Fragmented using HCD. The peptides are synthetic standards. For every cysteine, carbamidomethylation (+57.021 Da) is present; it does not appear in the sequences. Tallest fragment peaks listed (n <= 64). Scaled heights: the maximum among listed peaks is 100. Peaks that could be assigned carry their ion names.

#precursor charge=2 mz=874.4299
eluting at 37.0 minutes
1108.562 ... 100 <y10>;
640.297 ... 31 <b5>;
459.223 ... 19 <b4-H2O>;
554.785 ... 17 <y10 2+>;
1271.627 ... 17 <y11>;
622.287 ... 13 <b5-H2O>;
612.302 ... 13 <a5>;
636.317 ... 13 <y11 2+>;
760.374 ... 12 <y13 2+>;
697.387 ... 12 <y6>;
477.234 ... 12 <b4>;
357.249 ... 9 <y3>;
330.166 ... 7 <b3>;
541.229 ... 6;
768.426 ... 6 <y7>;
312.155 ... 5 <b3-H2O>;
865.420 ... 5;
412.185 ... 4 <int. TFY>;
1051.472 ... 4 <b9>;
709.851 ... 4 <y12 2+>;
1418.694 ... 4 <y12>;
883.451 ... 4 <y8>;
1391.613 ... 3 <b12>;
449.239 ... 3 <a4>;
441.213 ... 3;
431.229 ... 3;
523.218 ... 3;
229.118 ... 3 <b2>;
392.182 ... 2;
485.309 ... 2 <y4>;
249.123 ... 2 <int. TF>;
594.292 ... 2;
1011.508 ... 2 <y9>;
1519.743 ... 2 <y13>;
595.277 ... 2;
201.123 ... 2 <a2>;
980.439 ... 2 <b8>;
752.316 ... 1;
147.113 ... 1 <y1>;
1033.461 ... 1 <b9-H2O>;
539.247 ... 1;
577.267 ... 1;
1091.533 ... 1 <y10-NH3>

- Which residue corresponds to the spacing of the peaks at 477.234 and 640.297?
  The interval measures 163.063 and matches tyrosine (Y), residue mass 163.063.

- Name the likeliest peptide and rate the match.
  EVTFYPQDAPDQPLK (99%)

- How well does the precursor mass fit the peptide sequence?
  m/z calculated: 874.4305. Resulting error: -0.7 ppm.

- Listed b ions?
  b2, b3, b4, b5, b8, b9 and b12.